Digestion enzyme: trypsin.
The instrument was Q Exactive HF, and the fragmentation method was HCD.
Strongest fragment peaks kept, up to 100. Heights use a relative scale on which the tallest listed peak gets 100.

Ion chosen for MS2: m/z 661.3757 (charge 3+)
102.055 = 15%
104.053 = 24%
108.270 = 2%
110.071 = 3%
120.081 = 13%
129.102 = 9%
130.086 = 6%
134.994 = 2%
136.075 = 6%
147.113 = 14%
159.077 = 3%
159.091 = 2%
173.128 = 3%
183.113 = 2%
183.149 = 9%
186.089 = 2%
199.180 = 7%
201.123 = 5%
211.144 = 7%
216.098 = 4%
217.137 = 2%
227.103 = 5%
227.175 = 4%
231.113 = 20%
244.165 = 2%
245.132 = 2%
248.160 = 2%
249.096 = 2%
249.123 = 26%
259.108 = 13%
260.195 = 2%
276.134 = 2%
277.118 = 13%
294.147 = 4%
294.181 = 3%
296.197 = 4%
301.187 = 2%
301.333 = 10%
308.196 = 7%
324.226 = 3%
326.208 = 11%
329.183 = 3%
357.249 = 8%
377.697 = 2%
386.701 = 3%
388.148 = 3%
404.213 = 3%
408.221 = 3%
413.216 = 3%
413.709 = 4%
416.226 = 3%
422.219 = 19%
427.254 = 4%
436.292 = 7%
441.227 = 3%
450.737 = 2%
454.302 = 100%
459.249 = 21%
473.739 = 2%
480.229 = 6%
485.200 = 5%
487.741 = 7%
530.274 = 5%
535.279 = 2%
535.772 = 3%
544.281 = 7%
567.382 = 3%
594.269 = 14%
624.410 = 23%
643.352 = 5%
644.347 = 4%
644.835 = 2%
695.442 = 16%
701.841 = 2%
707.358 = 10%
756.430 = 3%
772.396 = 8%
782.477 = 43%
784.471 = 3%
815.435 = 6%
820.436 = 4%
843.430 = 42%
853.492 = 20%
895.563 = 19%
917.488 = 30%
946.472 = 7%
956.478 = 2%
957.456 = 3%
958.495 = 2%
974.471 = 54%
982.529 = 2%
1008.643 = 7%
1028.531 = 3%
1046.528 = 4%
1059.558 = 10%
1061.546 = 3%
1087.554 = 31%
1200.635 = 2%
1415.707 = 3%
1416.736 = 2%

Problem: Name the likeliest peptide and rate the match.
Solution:
#1 ELRASTNAMLISAGLPPLK (almost certain)

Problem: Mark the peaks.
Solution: 454.302 y4+ | 974.471 b9+ | 782.477 y8+ | 843.430 b8+ | 1087.554 b10+ | 104.053 immonium M | 624.410 y6+ | 895.563 y9+ | 422.219 b8++ | 695.442 y7+ | 102.055 a1+ | 147.113 y1+ | 1059.558 a10+ | 183.149 internal LP-CO | 129.102 y1-H2O+ | 357.249 y3+ | 772.396 b7+ | 436.292 y4-H2O+ | 199.180 internal LI-CO | 211.144 internal LP | 308.196 internal LPP | 487.741 b9++ | 1008.643 y10+ | 544.281 b10++ | 946.472 a9+ | 815.435 a8+ | 130.086 y1-NH3+ | 201.123 internal IS | 413.709 b8-NH3++ | 216.098 internal TN | 227.175 internal LI | 159.077 internal AS | 173.128 internal IS-CO | 413.216 b8-H2O++ | 567.382 y5+ | 329.183 internal ISAG | 386.701 b7++ | 416.226 internal RAST | 535.772 b10-NH3++ | 377.697 b7-H2O++ | 260.195 y2+ | 217.137 internal ML-CO | 245.132 internal ML | 186.089 internal NA | 183.113 internal IS-H2O | 535.279 b10-H2O++ | 1200.635 b11+
Likely co-fragmented peptide: EFEPLLNWM[+15.9949]K [z=2] - 277.118 b2+ | 294.147 y2+ | 480.229 y3+ | 594.269 y4+ | 707.358 y5+ | 820.436 y6+ | 917.488 y7+ | 1046.528 y8+